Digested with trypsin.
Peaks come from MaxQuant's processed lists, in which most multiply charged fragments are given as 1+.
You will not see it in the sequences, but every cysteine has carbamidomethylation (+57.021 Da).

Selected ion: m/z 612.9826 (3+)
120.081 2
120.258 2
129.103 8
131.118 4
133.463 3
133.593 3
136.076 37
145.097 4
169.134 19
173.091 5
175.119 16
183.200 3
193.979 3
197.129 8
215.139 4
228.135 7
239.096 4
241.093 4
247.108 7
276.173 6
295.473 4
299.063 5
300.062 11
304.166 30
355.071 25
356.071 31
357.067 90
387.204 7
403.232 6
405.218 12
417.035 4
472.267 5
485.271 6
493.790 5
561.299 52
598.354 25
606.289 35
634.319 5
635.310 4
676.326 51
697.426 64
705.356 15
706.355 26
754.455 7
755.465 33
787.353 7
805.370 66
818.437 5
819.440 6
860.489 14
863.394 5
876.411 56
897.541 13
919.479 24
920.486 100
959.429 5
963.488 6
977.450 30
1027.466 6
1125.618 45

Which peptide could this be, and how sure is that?
AGKVELVYTAEDGTVER
How sure: 0.99

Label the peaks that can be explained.
120.081 -> b3-H2O++ | 136.076 -> immonium Y | 145.097 -> int. TA-CO | 173.091 -> int. TA | 175.119 -> y1+ | 304.166 -> y2+ | 403.232 -> y3+ | 472.267 -> b9-H2O++ | 485.271 -> b5+ | 561.299 -> y5+ | 598.354 -> b6+ | 676.326 -> y6+ | 697.426 -> b7+ | 787.353 -> y7-H2O+ | 805.370 -> y7+ | 860.489 -> b8+ | 876.411 -> y8+ | 959.429 -> y9-H2O+ | 977.450 -> y9+

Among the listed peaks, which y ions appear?
y1, y2, y3, y5, y6, y7, y8 and y9.